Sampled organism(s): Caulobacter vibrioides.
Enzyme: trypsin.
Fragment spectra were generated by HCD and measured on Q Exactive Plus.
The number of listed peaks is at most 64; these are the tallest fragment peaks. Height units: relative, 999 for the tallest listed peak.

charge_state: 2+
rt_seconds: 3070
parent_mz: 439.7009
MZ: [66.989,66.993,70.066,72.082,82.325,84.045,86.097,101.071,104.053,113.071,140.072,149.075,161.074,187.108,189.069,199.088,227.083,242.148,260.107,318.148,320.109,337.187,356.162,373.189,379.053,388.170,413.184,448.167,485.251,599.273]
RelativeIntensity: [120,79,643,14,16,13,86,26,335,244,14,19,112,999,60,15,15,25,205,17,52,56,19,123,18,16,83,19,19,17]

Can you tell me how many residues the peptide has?
Number of residues: 8.

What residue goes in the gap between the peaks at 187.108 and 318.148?
The spacing of 131.040 matches methionine (M), whose residue mass is 131.040.

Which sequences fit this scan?
GMMQLMPA
Match probability: 98%

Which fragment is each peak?
70.066 imm P; 84.045 imm Q-NH3; 86.097 imm L/I; 101.071 imm Q; 104.053 imm M; 161.074 a2; 187.108 y2; 189.069 b2; 242.148 int QL; 260.107 int MQ; 318.148 y3; 320.109 b3; 373.189 int MQL; 448.167 b4

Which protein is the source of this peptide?
Soluble lytic murein transglycosylase SdpA (sdpA, A0A0H3C7P1), residues 554 to 561.

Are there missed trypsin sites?
Count: 0.

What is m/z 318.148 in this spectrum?
The ion at m/z 318.148 is y3, corresponding to the last 3 residues (MPA), charge 1+.